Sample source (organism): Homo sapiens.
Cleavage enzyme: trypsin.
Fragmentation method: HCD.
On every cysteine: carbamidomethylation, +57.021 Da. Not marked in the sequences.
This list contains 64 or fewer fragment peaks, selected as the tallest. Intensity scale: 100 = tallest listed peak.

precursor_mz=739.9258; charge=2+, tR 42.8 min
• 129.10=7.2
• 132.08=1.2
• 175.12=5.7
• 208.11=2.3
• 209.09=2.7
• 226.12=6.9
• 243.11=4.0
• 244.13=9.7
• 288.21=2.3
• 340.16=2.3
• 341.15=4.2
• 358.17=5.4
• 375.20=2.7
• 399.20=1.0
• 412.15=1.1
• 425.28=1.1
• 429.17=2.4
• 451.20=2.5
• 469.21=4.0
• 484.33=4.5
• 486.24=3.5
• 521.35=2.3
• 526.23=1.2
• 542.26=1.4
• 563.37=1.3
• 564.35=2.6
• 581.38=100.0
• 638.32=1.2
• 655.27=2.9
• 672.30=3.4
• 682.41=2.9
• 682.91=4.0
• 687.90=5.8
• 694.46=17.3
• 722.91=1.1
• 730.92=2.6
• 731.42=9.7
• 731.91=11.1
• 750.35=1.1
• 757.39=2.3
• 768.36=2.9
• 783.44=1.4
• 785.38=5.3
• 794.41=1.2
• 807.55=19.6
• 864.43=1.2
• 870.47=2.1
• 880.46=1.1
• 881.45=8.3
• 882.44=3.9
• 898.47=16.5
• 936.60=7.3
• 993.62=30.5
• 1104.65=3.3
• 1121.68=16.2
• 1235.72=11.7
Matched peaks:
y(1)	175.12
b(2)-H2O	226.12
int. NQ	243.11
b(2)	244.13
y(2)	288.21
b(3)-H2O	340.16
b(3)-NH3	341.15
b(3)	358.17
int. NQGE	429.17
b(4)-NH3	469.21
y(4)	484.33
b(4)	486.24
b(5)-NH3	526.23
y(5)-NH3	564.35
y(5)	581.38
b(6)-NH3	655.27
b(6)	672.30
y(12)++	682.41
y(12)++ 13C	682.91
y(6)	694.46
precursor-H2O++	730.92
precursor-NH3++	731.42
precursor-NH3++ 13C	731.91
a(7)	757.39
b(7)-NH3	768.36
b(7)	785.38
y(7)	807.55
a(8)	870.47
b(8)-H2O	880.46
b(8)-NH3	881.45
b(8)	898.47
y(8)	936.60
y(9)	993.62
y(10)-NH3	1104.65
y(10)	1121.68
y(11)	1235.72
Top candidate: DKNQGELIPPVLR
Match confidence: very strong, 99%
Calculated monoisotopic mass: 1477.8253 Da; Error: +8.0 ppm; Intensity explained: 89%; Backbone bonds with an ion: 11 of 12; From protein: Rho GTPase-activating protein 8 (ARHGAP8, P85298); Position in protein: 233-245; Organism: Homo sapiens; Precursor neutral mass: 1477.837 Da; Stretches of unproven order: P10-V11